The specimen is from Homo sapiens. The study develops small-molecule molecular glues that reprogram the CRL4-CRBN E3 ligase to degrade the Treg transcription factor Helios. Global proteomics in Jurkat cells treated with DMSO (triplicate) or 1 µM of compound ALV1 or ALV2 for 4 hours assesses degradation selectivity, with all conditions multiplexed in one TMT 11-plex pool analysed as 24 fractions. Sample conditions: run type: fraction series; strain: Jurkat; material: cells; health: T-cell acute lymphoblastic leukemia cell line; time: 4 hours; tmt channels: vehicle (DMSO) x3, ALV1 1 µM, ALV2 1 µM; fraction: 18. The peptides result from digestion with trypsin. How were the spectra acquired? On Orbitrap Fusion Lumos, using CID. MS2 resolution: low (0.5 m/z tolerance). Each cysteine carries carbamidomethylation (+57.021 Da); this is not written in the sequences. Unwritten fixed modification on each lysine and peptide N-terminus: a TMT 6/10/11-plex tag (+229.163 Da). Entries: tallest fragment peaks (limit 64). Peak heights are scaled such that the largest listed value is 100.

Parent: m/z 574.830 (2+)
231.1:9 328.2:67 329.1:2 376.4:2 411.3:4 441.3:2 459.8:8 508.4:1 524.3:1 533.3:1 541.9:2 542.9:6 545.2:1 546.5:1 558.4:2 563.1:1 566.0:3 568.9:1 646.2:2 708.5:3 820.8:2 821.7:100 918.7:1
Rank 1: LHDLLPPD (good, 95%)
Matched intensity: 88%
Source protein: CTD small phosphatase-like protein 2 (CTDSPL2, Q05D32)
Residues: 459-466
Stretches of unproven order: L1-L4, P7-D8
Assigned peaks: 231.1 = y2, 328.2 = y3, 708.5 = b4, 821.7 = b5, 411.3 = b5++, 918.7 = b6, 459.8 = b6++, 566.0 = precursor-H2O++